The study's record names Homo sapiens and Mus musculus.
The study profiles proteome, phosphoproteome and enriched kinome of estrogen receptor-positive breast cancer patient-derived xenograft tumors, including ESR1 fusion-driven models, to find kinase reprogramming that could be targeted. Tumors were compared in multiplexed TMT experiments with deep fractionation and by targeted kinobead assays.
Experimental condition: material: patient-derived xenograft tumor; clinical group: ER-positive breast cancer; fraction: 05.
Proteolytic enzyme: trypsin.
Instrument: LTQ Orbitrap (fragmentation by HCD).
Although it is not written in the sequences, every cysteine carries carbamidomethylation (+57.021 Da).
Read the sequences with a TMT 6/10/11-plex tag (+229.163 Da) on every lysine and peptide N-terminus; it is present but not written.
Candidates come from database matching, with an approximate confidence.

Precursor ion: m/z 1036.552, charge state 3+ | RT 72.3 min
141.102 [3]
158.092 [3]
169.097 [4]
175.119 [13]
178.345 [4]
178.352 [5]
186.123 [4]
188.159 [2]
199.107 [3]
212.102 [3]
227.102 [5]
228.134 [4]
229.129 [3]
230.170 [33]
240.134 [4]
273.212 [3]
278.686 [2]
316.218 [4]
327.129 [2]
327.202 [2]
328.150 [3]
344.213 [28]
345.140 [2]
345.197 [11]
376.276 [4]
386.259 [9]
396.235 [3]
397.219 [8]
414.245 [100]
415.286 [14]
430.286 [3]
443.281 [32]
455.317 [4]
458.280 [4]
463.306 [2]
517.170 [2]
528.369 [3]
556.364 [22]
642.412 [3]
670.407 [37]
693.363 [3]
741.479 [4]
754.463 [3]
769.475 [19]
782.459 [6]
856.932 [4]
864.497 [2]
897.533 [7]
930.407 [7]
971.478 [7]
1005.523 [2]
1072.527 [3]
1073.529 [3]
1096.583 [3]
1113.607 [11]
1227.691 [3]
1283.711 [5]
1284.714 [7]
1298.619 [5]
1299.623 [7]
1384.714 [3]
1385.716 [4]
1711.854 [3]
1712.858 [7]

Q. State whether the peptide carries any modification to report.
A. No modification to report.

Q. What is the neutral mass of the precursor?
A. From (m/z − 1.00728) × 3 we get 3106.634 Da.

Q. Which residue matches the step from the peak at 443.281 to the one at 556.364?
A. The residue mass of leucine or isoleucine (L/I) is 113.084, which matches the gap of 113.083.

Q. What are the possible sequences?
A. NVINVQTDLGIPETPKPSCGDPAAR (firm, 99%)

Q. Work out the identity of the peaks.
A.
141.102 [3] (int PA-CO)
158.092 [3] (y1-NH3)
169.097 [4] (int PA)
175.119 [13] (y1)
178.345 [4] (?)
178.352 [5] (?)
186.123 [4] (?)
188.159 [2] (?)
199.107 [3] (int TP)
212.102 [3] (?)
227.102 [5] (int PE)
228.134 [4] (int IN)
229.129 [3] (y2-NH3)
230.170 [33] (intact tag)
240.134 [4] (int PAA)
273.212 [3] (?)
278.686 [2] (?)
316.218 [4] (a1)
327.129 [2] (int QTD-H2O)
327.202 [2] (int VIN)
328.150 [3] (int PET)
344.213 [28] (b1)
345.140 [2] (int QTD)
345.197 [11] (?)
376.276 [4] (?)
386.259 [9] (?)
396.235 [3] (y4-H2O)
397.219 [8] (y4-NH3)
414.245 [100] (y4)
415.286 [14] (a2)
430.286 [3] (?)
443.281 [32] (b2)
455.317 [4] (int PK)
458.280 [4] (?)
463.306 [2] (?)
517.170 [2] (int PSCGD)
528.369 [3] (a3)
556.364 [22] (b3)
642.412 [3] (a4)
670.407 [37] (b4)
693.363 [3] (?)
741.479 [4] (a5)
754.463 [3] (?)
769.475 [19] (b5)
782.459 [6] (int PETPK)
856.932 [4] (?)
864.497 [2] (?)
897.533 [7] (b6)
930.407 [7] (y9)
971.478 [7] (?)
1005.523 [2] (?)
1072.527 [3] (?)
1073.529 [3] (?)
1096.583 [3] (b8-NH3)
1113.607 [11] (b8)
1227.691 [3] (?)
1283.711 [5] (b10)
1284.714 [7] (b10 13C)
1298.619 [5] (?)
1299.623 [7] (?)
1384.714 [3] (y11)
1385.716 [4] (y11 13C)
1711.854 [3] (y14)
1712.858 [7] (?)